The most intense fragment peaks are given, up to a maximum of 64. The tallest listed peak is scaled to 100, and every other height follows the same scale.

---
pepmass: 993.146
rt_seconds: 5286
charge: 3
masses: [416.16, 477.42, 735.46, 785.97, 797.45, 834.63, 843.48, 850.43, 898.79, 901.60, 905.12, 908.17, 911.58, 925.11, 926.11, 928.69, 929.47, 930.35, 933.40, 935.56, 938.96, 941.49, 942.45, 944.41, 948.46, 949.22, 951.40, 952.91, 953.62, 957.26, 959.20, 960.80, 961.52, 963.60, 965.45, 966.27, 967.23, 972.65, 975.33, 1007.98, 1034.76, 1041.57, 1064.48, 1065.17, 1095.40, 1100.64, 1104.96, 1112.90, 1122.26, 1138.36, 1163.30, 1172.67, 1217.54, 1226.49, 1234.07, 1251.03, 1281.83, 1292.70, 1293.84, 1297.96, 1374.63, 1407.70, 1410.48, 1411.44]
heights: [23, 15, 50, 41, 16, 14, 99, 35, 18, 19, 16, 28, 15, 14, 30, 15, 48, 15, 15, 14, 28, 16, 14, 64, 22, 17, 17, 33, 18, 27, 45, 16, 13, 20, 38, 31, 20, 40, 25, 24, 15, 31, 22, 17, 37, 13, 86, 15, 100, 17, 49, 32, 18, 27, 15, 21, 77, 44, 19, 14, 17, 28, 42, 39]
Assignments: 477.42 is y2 +TK(tmt); 735.46 is y4 +EE; 850.43 is y5 +D; 963.60 is y6 +L; 1292.70 is y9 +EEA; 1407.70 is y10 +D; 1281.83 is y21 2+; 416.16 is b2 +(tmt)-AN(deam); 911.58 is b7; 785.97 is b13 2+; 843.48 is b14 2+ +D; 908.17 is b15 2+ +E; 972.65 is b16 2+ +E; 1007.98 is b17 2+ +A; 1064.48 is b18 2+ +L; 1122.26 is b19 2+ +D; 1251.03 is b21 2+ +EE; 797.45 is b6-NH3; 834.63 is b14-H2O 2+; 1293.84 is y9 isotope
Possible peptides:
  (tmt)-AN(deam)GNARPETVTNDDEEALDEETK(tmt)	0.80
  something unlisted	0.20

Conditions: Species of origin: Mus musculus. Proteins were subjected to digestion with trypsin. The measurements used Orbitrap Fusion Lumos as the mass spectrometer and CID for fragmentation. Fragment m/z values are accurate only to about 0.5.